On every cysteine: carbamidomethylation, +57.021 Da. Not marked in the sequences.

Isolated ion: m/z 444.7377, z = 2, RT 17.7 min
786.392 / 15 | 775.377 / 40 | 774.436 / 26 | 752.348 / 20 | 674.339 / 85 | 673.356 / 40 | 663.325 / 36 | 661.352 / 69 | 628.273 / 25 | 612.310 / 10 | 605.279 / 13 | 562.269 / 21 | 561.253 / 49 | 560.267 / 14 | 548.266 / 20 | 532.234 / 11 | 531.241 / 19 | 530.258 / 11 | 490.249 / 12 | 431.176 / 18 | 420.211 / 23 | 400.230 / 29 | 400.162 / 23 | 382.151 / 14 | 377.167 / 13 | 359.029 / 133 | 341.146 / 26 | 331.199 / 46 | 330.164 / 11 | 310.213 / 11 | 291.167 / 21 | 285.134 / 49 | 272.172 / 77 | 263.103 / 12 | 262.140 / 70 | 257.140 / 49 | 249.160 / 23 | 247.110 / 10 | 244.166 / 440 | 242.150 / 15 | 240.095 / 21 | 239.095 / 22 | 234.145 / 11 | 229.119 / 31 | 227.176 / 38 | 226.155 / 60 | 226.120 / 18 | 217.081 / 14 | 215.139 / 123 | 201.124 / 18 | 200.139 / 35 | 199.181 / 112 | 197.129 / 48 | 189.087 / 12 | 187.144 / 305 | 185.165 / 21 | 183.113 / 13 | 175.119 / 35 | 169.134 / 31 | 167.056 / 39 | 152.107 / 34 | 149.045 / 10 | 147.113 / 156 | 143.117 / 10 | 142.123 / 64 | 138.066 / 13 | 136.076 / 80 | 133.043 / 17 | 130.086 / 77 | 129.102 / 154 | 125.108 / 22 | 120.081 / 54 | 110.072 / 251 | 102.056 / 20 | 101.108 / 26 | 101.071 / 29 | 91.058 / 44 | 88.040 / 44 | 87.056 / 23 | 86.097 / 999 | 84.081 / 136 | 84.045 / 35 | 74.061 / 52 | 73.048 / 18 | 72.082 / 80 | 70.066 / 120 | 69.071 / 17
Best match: LTIDSDPK (prob. 0.98)
Mods: none; Chemical formula: C38H65N9O15; Error: +0.9 ppm; Intensity explained: 57%; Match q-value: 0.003; Neutral mass: 887.461 Da
Fragment assignments: y1 at 147.113 | y2 at 244.166 | y5 at 561.253 | y6 at 674.339 | y7 at 775.377 | b2 at 215.139 | y1-H2O at 129.102 | y1-NH3 at 130.086 | y2-H2O at 226.155 | b2-H2O at 197.129 | b3-H2O at 310.213 | a2 at 187.144 | int. ID-CO at 201.124 | int. ID at 229.119 | int. TID at 330.164 | int. IDSD at 431.176 | imm P at 70.066 | imm T at 74.061 | imm K-NH3 at 84.081 | imm L/I at 86.097 | imm D at 88.040 | imm K at 101.108
Probably co-isolated: ILIQEGSK/2 at m/z 444.26, with b2 at 227.176 | y2 at 234.145 | y3 at 291.167 | y4 at 420.211 | y5 at 548.266 | y6 at 661.352 | y7 at 774.436

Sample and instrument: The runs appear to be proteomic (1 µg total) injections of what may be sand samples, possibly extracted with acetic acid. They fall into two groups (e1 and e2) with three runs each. The proteins underwent trypsin digestion. Fragmentation was done with HCD.